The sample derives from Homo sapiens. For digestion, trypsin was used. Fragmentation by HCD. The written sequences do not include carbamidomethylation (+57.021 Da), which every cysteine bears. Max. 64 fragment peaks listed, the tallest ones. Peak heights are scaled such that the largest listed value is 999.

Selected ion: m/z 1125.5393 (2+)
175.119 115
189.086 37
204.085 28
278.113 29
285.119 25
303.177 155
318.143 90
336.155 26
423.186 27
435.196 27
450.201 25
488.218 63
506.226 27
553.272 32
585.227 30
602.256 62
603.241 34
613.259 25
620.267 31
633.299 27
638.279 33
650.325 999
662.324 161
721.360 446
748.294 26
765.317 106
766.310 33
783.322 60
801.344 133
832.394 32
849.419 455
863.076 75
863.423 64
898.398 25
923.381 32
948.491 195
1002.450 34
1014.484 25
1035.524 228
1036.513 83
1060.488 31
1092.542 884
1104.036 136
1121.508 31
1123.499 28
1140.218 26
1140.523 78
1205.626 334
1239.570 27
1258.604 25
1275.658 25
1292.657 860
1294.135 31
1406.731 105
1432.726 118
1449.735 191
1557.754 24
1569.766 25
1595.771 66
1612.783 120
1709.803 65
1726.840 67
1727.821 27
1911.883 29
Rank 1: STFSTNYR(cit)SLGSVQAPSYGAR
Confidence: 0.99
Chemical formula: C97H148N28O34
Monoisotopic mass: 2249.0713 Da
Precursor mass error: -3.2 ppm
Protein match: Keratin, type I cytoskeletal 18 (KRT18, P05783)
Position in protein: 7-27
Residues the ladder does not order: S1-T2, S17-Y18, G19-A20
Assignments:
y1: 175.119
b2: 189.086
int. NY: 278.113
y3: 303.177
b3-H2O: 318.143
b3: 336.155
b4: 423.186
int. NYR(cit): 435.196
int. FSTN: 450.201
b5-H2O: 506.226
y5: 553.272
b6-H2O: 620.267
y6-NH3: 633.299
b6: 638.279
y6: 650.325
y7: 721.360
b7-H2O: 783.322
b7: 801.344
y8-NH3: 832.394
y8: 849.419
y9: 948.491
y10: 1035.524
y11: 1092.542
b10-H2O: 1140.523
y12: 1205.626
y13: 1292.657
y14-NH3: 1432.726
y14: 1449.735
y15-NH3: 1595.771
y16: 1726.840